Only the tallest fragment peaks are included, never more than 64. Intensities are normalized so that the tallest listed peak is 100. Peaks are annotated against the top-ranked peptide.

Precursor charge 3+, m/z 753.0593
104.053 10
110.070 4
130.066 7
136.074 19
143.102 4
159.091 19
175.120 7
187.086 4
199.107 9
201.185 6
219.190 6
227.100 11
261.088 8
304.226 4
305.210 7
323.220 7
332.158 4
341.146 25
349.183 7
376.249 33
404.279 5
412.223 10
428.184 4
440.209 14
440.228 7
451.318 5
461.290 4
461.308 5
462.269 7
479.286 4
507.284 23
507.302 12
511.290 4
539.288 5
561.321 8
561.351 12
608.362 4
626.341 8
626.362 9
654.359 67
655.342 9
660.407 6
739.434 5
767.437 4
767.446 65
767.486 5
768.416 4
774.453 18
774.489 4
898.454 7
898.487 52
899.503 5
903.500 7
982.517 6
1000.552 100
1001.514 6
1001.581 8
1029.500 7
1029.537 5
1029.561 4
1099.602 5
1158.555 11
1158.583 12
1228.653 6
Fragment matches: 175.120 (y1 +R), 349.183 (y3 +SS), 462.269 (y4 +L), 660.407 (y6 +VV), 774.453 (y7 +N), 903.500 (y8 +E), 1000.552 (y9 +P), 1099.602 (y10 +V), 1228.653 (y11 +E), 376.249 (b1 +[iTRAQ8plex]-A), 507.284 (b2 +M), 654.359 (b3 +F), 767.446 (b4 +L), 898.487 (b5 +M), 1029.537 (b6 +M), 1158.555 (b7 +E), 332.158 (y3-NH3), 982.517 (y9-H2O), 479.286 (a2), 626.362 (a3), 341.146 (int(PEN)), 539.288 (int(PENVV)), 104.053 (Imm-M)
Top hit: [iTRAQ8plex]-AMFLMMEVPENVVLSSR
Posterior probability: 99%
Elemental formula: C92[13C]7H165N24[15N]O28S3; Monoisotopic mass: 2256.1623 Da; Precursor error: -2.8 ppm; Backbone bonds with an ion: 14 of 16; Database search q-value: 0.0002; Stretches of unproven order: none

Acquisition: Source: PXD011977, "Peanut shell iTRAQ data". The sample was obtained from Arachis hypogaea. The proteins were cleaved with trypsin. MS instrument: TripleTOF 5600.